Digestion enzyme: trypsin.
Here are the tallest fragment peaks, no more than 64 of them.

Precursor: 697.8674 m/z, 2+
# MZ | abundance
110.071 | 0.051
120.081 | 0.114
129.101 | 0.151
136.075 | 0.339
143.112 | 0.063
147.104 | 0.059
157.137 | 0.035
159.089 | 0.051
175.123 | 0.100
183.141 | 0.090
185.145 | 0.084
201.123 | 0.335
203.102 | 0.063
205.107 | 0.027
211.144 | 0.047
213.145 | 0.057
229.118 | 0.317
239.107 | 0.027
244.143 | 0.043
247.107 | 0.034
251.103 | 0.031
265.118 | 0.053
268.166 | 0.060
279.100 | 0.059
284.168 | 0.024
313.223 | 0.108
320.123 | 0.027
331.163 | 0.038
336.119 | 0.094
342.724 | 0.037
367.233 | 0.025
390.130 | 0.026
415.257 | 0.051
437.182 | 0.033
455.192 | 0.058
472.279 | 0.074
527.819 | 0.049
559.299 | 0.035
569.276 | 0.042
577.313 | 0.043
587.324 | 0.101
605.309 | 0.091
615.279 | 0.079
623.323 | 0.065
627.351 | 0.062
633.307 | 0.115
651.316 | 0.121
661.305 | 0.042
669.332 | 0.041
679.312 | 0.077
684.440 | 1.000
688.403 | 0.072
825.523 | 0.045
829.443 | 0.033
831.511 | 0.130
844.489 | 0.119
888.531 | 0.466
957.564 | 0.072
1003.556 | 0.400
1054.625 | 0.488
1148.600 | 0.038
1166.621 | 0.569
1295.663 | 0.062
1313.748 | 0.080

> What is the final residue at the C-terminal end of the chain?
Arginine, symbol R.

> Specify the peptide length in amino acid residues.
Its length is 12 residues.

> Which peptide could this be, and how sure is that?
VEYDGFPSLLVR
Confidence: high

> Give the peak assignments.
684.440 y(6)
342.724 y(6)^2+
831.511 y(7)
888.531 y(8)
1003.556 y(9)
1166.621 y(10)
1295.663 y(11)
229.118 b(2)
1148.600 y(10)-18
201.123 a(2)
320.123 DGF internal
336.119 YDG internal
120.081 F immonium
136.075 Y immonium

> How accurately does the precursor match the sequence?
Error -2.8 ppm vs. calculated m/z 697.8694.

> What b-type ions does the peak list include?
b2.